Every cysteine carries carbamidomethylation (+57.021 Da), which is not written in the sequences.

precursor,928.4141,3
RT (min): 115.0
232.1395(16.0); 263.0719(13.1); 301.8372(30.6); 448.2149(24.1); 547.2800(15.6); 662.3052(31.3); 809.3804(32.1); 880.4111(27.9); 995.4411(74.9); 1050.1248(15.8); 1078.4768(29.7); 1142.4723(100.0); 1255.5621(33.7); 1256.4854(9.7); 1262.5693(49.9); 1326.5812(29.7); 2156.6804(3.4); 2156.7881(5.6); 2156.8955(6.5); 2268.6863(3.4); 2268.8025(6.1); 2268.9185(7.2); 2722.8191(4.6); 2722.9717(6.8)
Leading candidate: DVEGTCAGDYYIIAIM(ox)DAFDVSEGR (highly likely, 90%)
Chemical formula: C119H179N29O44S2
Calculated mass: 2782.2102 Da
Protein match: DNA-directed RNA polymerase subunit (SMACR_04320, A0A8S9A1U9)
Location: 33-57
Species: Sordaria macrospora
Peak identities: y_2+ at 232.1395 | y_4+ at 448.2149 | y_5+ at 547.2800 | y_6+ at 662.3052 | y_7+ at 809.3804 | y_8+ at 880.4111 | y_9+ at 995.4411 | y_10-CH4SO+ at 1078.4768 | y_10+ at 1142.4723 | y_11+ at 1255.5621 | y_12+ at 1326.5812

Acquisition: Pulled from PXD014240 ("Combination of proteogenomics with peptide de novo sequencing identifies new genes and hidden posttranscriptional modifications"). The sample derives from Sordaria macrospora. Experimental condition: strain: R19027 (wild type); genotype: wild type; genome: PRJNA391581; material: mycelium; time: 7 days; medium: BMM liquid medium; method: trypsin digestion, pH 8. Digestion of the proteins employed trypsin.